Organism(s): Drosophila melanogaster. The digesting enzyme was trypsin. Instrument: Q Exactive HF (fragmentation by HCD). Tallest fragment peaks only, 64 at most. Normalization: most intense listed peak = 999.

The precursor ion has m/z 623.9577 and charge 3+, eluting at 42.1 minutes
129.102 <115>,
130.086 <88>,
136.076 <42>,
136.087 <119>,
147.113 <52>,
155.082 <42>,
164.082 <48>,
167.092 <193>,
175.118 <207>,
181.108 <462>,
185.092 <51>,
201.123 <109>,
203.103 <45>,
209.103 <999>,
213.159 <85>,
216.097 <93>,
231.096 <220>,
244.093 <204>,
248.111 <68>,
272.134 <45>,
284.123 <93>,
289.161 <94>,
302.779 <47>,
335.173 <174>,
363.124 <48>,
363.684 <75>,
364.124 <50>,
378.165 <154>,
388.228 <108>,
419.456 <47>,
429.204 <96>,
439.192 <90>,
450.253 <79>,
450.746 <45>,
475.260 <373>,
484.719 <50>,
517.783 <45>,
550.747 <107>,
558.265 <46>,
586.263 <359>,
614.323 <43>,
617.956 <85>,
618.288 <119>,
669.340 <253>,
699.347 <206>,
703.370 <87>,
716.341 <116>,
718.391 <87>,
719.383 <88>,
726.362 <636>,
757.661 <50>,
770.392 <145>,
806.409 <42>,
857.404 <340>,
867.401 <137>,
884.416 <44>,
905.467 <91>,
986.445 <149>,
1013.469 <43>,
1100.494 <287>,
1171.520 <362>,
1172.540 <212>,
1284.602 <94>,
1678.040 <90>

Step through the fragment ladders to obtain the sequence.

The precursor is at m/z 623.9577, its charge is 3+, and its neutral mass is 1868.851 Da.

y ions in order from the C-terminus, measured from water plus a proton (19.018):
y1 175.118: +156.100 = R
y2 289.161: +114.043 = N
y3 388.228: +99.067 = V
y4 475.260: +87.032 = S
y5 669.340: +194.080 = H(+57.02)
y6 726.362: +57.022 = G
y7 857.404: +131.042 = M
y8 986.445: +129.041 = E
y9 1100.494: +114.049 = N
y10 1171.520: +71.026 = A
y11 1284.602: +113.082 = L/I
How far from the last y ion to MH+? 585.26 = a gap of unknown composition

The b ions, taken from the N-terminus, build up from a proton (1.007):
b2 209.103: +208.096 = a gap (could be A + H, in either order)
b4 439.192: +230.089 = a gap (could be E + T, or M + V, in either order)
b5 586.263: +147.071 = F
b6 699.347: +113.084 = L/I
b7 770.392: +71.045 = A
b8 884.416: +114.024 = N
b9 1013.469: +129.053 = E

Combined: <gap 208.096><gap 230.089>FLANEMGH(cam)SVNR. These steps give only the mass of each gap. Mass does not tell L from I, so L stands for either.

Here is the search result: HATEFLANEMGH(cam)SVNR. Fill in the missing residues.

- HA: calculated 208.096, observed 208.096
- TE: calculated 230.090, observed 230.089
Its calculated mass is 1868.859 Da, and the precursor gives 1868.851.

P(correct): 0.90
Fragment annotation: {"y1+": 175.12, "a2+": 181.11, "internal TE-CO": 203.10, "b2+": 209.10, "internal NE-CO": 216.10, "internal TE": 231.10, "internal NE": 244.09, "y2-NH3+": 272.13, "y2+": 289.16, "y5++": 335.17, "y6++": 363.68, "internal TEF": 378.17, "y3+": 388.23, "y7++": 429.20, "b4+": 439.19, "y4+": 475.26, "y8-H2O++": 484.72, "y9++": 550.75, "a5+": 558.27, "b5+": 586.26, "p-H2O+++": 617.96, "p-NH3+++": 618.29, "y5+": 669.34, "b6+": 699.35, "y12++": 716.34, "y6+": 726.36, "b7+": 770.39, "y7+": 857.40, "b8-NH3+": 867.40, "b8+": 884.42, "y8+": 986.45, "b9+": 1013.47, "y9+": 1100.49, "y10+": 1171.52, "y11+": 1284.60}